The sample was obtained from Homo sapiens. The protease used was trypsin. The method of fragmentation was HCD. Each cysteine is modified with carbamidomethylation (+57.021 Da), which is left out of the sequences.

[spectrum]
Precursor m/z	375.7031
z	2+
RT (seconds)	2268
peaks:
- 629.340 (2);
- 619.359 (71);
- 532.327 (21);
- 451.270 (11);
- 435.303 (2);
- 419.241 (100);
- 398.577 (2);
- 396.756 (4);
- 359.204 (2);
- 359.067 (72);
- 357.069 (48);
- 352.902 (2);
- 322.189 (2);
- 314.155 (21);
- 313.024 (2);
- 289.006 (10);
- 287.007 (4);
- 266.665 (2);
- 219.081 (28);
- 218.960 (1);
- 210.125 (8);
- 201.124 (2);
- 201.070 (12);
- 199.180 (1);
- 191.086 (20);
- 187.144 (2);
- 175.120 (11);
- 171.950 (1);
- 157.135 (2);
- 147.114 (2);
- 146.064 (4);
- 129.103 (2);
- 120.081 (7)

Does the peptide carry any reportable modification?
No modifications to list.

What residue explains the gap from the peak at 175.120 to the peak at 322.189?
The difference is 147.069, which corresponds to phenylalanine (F), residue mass 147.068.

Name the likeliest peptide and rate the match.
MSIPFR
Assignment confidence: 99%
Competing matches: n/a

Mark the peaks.
y1 175.120, y2 322.189, y3 419.241, y4 532.327, y4^2 266.665, y5 619.359, b2 219.081, b2-H2O 201.070, b3-H2O 314.155, a2 191.086, int(SI) 201.124, imm(F) 120.081

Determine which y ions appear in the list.
y1, y2, y3, y4 and y5.

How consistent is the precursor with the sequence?
The calculated m/z is 375.7020, so the error is +2.9 ppm.

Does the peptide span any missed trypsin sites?
Missed cleavages: none.

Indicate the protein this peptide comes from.
Dehydrogenase/reductase SDR family member 7B (DHRS7B, Q6IAN0), residues 199 to 204.